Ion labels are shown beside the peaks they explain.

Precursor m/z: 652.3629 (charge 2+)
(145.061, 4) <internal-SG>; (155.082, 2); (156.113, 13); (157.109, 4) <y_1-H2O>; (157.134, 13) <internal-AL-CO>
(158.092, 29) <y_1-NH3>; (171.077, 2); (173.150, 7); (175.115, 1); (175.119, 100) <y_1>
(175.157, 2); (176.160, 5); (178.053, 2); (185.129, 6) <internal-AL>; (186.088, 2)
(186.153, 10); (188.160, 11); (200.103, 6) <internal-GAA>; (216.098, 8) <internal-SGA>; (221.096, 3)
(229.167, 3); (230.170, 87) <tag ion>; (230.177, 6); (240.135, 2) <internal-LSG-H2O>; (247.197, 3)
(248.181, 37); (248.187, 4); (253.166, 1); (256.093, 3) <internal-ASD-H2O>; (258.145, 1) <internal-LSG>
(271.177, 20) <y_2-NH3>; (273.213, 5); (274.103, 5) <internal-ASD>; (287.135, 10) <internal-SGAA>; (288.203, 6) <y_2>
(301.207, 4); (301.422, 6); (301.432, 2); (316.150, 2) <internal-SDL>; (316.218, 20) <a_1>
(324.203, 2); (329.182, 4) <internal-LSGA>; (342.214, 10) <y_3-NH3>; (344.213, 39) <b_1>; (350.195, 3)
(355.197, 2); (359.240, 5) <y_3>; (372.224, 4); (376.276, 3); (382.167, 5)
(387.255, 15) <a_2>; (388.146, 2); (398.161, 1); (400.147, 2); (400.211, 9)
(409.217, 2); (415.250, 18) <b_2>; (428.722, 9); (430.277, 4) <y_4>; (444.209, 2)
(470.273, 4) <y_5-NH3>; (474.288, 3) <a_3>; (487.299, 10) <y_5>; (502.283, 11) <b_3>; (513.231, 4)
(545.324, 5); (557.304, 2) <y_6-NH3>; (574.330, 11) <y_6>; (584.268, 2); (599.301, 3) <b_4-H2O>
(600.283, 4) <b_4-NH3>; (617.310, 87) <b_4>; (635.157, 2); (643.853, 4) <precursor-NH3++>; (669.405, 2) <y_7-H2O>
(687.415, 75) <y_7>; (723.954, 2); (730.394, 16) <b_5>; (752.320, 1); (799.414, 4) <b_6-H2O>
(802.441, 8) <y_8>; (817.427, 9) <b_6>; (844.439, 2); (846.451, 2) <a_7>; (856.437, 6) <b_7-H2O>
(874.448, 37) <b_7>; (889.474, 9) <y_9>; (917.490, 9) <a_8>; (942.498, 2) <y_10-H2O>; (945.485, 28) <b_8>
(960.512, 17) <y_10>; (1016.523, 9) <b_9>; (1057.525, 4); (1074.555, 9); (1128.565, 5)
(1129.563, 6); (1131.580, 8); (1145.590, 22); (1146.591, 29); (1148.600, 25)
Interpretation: [TMT6plex]-NASDLSGAALR
How sure: 0.99
PTMs: a TMT 6/10/11-plex tag on the N-terminus; Calculated monoisotopic mass: 1302.7095 Da; Error: +1.4 ppm; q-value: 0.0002; Taxon: Mus musculus

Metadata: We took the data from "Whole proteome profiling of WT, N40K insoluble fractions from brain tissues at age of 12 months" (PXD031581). The specimen is from Mus musculus. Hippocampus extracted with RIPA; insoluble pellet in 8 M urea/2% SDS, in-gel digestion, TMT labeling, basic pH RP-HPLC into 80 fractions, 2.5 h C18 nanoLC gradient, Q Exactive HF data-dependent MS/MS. Digestion: trypsin. Fragmentation was carried out by HCD, with Q Exactive HF as the instrument.